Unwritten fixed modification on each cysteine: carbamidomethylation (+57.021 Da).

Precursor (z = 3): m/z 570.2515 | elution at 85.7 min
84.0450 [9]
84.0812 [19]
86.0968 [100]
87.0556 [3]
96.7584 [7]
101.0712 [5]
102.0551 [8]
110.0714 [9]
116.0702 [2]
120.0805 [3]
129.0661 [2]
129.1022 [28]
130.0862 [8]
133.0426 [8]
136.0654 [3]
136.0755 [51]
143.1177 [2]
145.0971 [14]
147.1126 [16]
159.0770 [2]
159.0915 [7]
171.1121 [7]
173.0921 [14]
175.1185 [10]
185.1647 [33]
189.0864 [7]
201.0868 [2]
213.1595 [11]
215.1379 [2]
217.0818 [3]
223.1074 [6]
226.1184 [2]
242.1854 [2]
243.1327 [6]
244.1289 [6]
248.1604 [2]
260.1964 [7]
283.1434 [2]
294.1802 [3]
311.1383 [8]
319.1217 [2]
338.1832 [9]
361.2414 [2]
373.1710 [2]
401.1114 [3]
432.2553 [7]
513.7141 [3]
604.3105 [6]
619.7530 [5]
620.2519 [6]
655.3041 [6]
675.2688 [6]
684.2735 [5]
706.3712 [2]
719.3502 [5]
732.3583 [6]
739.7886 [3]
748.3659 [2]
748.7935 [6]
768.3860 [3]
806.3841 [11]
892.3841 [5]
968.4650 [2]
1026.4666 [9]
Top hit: VLEECWCQGDKER
Est. probability: 99%
Formula: C70H109N21O25S2
Calculated mass: 1707.7345 Da
Measured neutral mass: 1707.733 Da
Matched peaks:
84.0450 [9] <immonium E-H2O>
84.0812 [19] <immonium K-NH3>
86.0968 [100] <immonium L/I>
87.0556 [3] <none>
96.7584 [7] <none>
101.0712 [5] <immonium Q>
102.0551 [8] <immonium E>
110.0714 [9] <none>
116.0702 [2] <none>
120.0805 [3] <none>
129.0661 [2] <none>
129.1022 [28] <none>
130.0862 [8] <none>
133.0426 [8] <immonium C(cam)>
136.0654 [3] <none>
136.0755 [51] <none>
143.1177 [2] <none>
145.0971 [14] <none>
147.1126 [16] <none>
159.0770 [2] <none>
159.0915 [7] <immonium W>
171.1121 [7] <none>
173.0921 [14] <none>
175.1185 [10] <y1>
185.1647 [33] <a2>
189.0864 [7] <none>
201.0868 [2] <none>
213.1595 [11] <b2>
215.1379 [2] <none>
217.0818 [3] <none>
223.1074 [6] <none>
226.1184 [2] <none>
242.1854 [2] <none>
243.1327 [6] <none>
244.1289 [6] <none>
248.1604 [2] <none>
260.1964 [7] <none>
283.1434 [2] <none>
294.1802 [3] <none>
311.1383 [8] <none>
319.1217 [2] <none>
338.1832 [9] <none>
361.2414 [2] <none>
373.1710 [2] <internal-DKE>
401.1114 [3] <none>
432.2553 [7] <y3>
513.7141 [3] <none>
604.3105 [6] <y5>
619.7530 [5] <y9^2>
620.2519 [6] <y9^2 iso1>
655.3041 [6] <none>
675.2688 [6] <y10-H2O^2>
684.2735 [5] <y10^2>
706.3712 [2] <none>
719.3502 [5] <none>
732.3583 [6] <y6>
739.7886 [3] <y11-H2O^2>
748.3659 [2] <none>
748.7935 [6] <y11^2>
768.3860 [3] <none>
806.3841 [11] <none>
892.3841 [5] <y7>
968.4650 [2] <none>
1026.4666 [9] <none>
Probably mixed in: IGYSDQDTIK, charge 2, m/z 570.28; its peaks: 147.1126 = y1, 171.1121 = b2, 260.1964 = y2, 361.2414 = y3, 719.3502 = y6, 806.3841 = y7, 1026.4666 = y9

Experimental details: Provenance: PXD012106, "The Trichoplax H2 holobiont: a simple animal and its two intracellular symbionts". The origin of the sample is Trichoplax sp. H2. Recorded for this sample: material: whole animals. enzyme=trypsin. The instrument was Q Exactive, and the fragmentation method was HCD.